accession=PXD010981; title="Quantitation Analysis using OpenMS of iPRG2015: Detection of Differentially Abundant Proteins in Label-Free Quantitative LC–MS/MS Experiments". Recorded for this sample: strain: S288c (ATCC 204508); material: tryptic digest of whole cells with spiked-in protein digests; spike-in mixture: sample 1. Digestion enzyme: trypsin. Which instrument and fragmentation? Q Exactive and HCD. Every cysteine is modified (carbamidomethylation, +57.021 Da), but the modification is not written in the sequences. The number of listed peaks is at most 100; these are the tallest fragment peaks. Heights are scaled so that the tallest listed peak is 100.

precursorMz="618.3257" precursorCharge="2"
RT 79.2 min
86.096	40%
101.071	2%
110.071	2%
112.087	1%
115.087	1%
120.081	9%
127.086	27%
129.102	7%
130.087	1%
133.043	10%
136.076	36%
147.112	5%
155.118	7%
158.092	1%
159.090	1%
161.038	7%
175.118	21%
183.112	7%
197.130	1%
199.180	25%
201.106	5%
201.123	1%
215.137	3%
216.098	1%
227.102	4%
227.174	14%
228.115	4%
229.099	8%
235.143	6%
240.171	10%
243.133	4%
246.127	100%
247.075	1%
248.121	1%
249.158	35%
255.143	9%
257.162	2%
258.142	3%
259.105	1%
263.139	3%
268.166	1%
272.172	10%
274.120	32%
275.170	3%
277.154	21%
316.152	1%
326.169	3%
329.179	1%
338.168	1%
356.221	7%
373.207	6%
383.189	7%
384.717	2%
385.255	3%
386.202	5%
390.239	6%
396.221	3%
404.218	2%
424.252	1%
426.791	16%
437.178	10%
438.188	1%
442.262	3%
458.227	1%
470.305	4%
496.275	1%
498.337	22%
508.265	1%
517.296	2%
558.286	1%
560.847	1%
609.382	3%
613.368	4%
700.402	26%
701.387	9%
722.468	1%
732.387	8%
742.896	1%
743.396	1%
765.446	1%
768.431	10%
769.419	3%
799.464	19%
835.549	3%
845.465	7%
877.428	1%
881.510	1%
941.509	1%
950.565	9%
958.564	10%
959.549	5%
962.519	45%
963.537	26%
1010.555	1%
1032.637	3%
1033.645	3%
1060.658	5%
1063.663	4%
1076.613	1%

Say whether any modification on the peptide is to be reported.
No, none to report.

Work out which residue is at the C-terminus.
That is arginine (R).

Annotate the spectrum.
175.118 is y1 +R, 272.172 is y2 +P, 385.255 is y3 +L, 498.337 is y4 +I, 613.368 is y5 +D, 700.402 is y6 +S, 799.464 is y7 +V, 962.519 is y8 +Y, 274.120 is b2 +CI, 437.178 is b3 +Y, 158.092 is y1-NH3, 255.143 is y2-NH3, 133.043 is a1, 246.127 is a2, 199.180 is int. IL-CO, 227.174 is int. IL, 235.143 is int. YV-CO, 249.158 is int. IY-CO, 263.139 is int. YV, 277.154 is int. IY, 86.096 is immonium L/I, 112.087 is immonium R-NH3, 136.076 is immonium Y

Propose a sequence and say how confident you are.
- CIYVSDILPR: near certain

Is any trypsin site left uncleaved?
No site was missed.

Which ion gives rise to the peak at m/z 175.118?
The m/z 175.118 peak is y1, meaning the last residue (R), charge 1+.